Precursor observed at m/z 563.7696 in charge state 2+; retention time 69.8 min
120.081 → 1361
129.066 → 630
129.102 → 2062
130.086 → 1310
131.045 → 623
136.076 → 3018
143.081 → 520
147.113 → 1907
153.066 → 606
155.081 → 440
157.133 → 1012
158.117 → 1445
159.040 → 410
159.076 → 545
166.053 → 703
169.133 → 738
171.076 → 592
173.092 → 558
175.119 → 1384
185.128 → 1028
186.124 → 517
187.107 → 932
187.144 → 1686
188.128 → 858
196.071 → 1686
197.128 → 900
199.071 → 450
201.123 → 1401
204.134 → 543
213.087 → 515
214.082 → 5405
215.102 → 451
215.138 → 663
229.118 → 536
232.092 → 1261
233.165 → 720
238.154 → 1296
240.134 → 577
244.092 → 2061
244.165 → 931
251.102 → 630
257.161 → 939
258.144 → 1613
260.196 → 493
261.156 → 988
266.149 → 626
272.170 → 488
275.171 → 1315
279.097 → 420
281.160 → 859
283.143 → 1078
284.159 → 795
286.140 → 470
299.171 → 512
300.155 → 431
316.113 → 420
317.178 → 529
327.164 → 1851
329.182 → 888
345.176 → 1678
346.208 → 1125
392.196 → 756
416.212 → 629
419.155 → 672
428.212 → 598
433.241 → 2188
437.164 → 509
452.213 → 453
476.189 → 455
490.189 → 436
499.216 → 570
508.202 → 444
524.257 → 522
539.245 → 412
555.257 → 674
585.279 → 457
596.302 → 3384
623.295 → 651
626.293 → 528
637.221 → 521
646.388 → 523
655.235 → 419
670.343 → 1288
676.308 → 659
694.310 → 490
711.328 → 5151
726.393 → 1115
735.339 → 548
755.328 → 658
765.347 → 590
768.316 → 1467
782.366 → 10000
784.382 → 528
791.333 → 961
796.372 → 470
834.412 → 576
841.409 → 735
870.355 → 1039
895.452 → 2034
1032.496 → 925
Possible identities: {"[+43.0058]-STLADYSAQK": "high, 99%"}
Modified residues: carbamylation on the N-terminus | Theoretical neutral mass: 1125.5302 Da | Precursor error: -4.9 ppm | Intensity explained: 54% | Bonds covered: 9 of 9 | Source protein: Apoptotic chromatin condensation inducer in the nucleus (ACIN1, Q9UKV3) | Residues: 507-516 | Taxon: Homo sapiens | Order taken from the database: none
Ions assigned: y7+ at 782.37; b2-H2O+ at 214.08; y6+ at 711.33; y5+ at 596.30; imm Y at 136.08; y4+ at 433.24; y1-H2O+ at 129.10; y8+ at 895.45; y1+ at 147.11; b3-H2O+ at 327.16; internal TL-CO at 187.14; b3+ at 345.18; y2-NH3+ at 258.14; y2+ at 275.17; y1-NH3+ at 130.09; b2+ at 232.09; y3+ at 346.21; internal LA at 185.13; internal LA-CO at 157.13; y2-H2O+ at 257.16; internal TL-H2O at 197.13; y3-NH3+ at 329.18; prec-NH3++ at 555.26; internal TL at 215.14; internal YS at 251.10; b4+ at 416.21; b1+ at 131.05; y7-NH3+ at 765.35; internal SA at 159.08; a3+ at 317.18; internal ADYS at 437.16; internal LAD at 300.16; internal DY at 279.10

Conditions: Sample: Homo sapiens. Experimental condition: run type: fraction series; strain: HEK293; material: cells; dose: 250 µg peptide; fraction: 01. Digestion enzyme: trypsin. How were the ions fragmented? By HCD.